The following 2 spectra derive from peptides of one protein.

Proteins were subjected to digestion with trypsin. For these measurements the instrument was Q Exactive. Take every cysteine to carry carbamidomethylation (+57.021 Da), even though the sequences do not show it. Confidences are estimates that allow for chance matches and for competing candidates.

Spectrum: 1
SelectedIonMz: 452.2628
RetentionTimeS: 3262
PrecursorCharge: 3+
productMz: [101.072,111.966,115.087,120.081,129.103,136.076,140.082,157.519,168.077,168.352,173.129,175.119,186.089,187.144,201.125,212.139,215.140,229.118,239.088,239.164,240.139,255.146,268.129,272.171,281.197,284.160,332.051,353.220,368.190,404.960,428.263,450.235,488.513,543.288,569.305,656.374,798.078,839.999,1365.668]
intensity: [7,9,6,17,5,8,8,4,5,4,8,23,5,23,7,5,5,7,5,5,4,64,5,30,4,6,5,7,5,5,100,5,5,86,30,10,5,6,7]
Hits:
- QGVISLTLDGVPR (99%)
Peaks accounted for: 101.072 is a1 | 168.077 is b2-H2O | 173.129 is internal IS-CO | 175.119 is y1 | 186.089 is b2 | 187.144 is internal LT-CO | 201.125 is internal IS | 215.140 is internal LT | 229.118 is internal LD | 255.146 is y2-NH3 | 268.129 is b3-NH3 | 272.171 is y2 | 428.263 is y4 | 543.288 is y5 | 656.374 is y6

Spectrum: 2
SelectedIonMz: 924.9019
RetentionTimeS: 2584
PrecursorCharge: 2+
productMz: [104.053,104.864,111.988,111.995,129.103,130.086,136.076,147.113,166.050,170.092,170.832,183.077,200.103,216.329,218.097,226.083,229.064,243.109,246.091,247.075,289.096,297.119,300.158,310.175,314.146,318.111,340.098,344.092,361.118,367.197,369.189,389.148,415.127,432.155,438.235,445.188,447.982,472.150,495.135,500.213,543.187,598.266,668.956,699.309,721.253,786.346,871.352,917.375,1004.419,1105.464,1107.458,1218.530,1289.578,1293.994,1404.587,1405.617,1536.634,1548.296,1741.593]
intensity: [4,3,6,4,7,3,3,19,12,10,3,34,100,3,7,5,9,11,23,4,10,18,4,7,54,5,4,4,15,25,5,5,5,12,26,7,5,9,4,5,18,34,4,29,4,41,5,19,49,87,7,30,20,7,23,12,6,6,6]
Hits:
- AQNMDALTSMSTCAGYK (99%)
Peaks accounted for: 104.053 is immonium M | 129.103 is y1-H2O | 130.086 is y1-NH3 | 136.076 is immonium Y | 147.113 is y1 | 183.077 is b2-NH3 | 200.103 is b2 | 218.097 is internal NM-CO | 243.109 is internal QN | 246.091 is internal NM | 247.075 is internal MD | 289.096 is internal CAG | 297.119 is b3-NH3 | 300.158 is internal DAL | 310.175 is y2 | 314.146 is b3 | 318.111 is internal MDA | 361.118 is internal NMD | 367.197 is y3 | 432.155 is internal NMDA | 438.235 is y4 | 445.188 is b4 | 543.187 is b5-NH3 | 598.266 is y5 | 699.309 is y6 | 786.346 is y7 | 917.375 is y8 | 1004.419 is y9 | 1105.464 is y10 | 1289.578 is y12

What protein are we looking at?
proton-translocating NAD(P)(+) transhydrogenase (TPE_1738, S5ZNP3, Treponema pedis).

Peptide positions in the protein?
QGVISLTLDGVPR (109-121), AQNMDALTSMSTCAGYK (125-141).

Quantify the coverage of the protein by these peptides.
That is 30 of 376 residues, so 8%.